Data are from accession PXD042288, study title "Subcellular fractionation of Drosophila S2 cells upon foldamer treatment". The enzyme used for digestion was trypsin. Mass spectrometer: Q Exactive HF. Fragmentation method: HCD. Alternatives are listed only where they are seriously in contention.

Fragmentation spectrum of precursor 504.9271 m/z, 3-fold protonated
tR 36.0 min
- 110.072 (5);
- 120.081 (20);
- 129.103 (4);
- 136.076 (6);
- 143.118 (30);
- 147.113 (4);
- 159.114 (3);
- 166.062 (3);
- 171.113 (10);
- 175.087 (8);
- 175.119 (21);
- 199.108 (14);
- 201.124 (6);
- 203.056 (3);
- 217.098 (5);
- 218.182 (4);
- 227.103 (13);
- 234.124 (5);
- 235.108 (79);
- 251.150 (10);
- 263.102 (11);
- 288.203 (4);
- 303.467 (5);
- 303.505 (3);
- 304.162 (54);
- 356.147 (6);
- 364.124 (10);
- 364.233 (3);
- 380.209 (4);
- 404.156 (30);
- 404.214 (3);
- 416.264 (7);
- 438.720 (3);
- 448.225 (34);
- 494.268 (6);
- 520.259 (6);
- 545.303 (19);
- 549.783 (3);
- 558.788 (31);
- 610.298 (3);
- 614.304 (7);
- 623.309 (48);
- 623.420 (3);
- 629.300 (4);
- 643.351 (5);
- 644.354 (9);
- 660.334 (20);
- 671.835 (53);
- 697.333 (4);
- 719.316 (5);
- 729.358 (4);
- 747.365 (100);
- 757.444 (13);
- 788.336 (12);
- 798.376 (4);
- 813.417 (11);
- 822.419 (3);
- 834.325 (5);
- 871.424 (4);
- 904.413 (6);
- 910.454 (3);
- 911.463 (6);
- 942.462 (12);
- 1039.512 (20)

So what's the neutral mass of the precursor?
From (m/z − 1.00728) × 3 we get 1511.759 Da.

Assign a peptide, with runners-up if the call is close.
#1 AVPEEVELARDER [confident]

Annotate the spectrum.
a2 at 143.118, b2 at 171.113, y1 at 175.119, y2 at 304.162, internal-PEE at 356.147, y6++ at 380.209, y11+++ at 448.225, y8++ at 494.268, y9-H2O++ at 549.783, y9++ at 558.788, y10-H2O++ at 614.304, y10++ at 623.309, y5-NH3 at 629.300, y11++ at 671.835, y7-NH3 at 871.424
Further peaks fit a co-eluting peptide: VEQFVLTSPHDNK (3+, m/z 505.26): y1 at 147.113, y5 at 610.298, y6 at 697.333, y7 at 798.376, y8 at 911.463